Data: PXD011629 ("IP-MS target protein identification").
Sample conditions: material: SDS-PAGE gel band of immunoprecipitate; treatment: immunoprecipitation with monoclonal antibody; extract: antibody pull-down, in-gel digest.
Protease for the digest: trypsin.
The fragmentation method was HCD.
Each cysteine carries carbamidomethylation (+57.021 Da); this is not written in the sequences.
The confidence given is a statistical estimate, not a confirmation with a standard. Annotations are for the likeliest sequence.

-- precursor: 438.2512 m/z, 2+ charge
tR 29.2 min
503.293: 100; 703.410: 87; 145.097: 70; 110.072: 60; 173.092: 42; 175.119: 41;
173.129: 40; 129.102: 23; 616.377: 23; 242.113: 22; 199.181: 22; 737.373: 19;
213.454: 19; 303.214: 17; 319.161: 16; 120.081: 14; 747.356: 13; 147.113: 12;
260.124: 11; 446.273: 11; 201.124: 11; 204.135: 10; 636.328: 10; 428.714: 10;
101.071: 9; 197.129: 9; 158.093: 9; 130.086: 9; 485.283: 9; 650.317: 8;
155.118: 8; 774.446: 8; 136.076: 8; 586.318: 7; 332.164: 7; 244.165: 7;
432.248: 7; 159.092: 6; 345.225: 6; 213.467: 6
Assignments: 145.10 -> a2 | 158.09 -> y1-NH3 | 173.09 -> b2 | 173.13 -> SI-CO internal | 175.12 -> y1 | 201.12 -> SI internal | 242.11 -> b3-H2O | 260.12 -> b3 | 345.23 -> y3 | 446.27 -> y4 | 485.28 -> y5-H2O | 503.29 -> y5 | 616.38 -> y6 | 703.41 -> y7 | 774.45 -> y8
First choice: TASIGTLGR
Certainty: 99%
Modified residues: none
Elemental formula: C36H66N12O13
Monoisotopic mass: 874.4872 Da
Matched intensity: 59%
Observed mass: 874.488 Da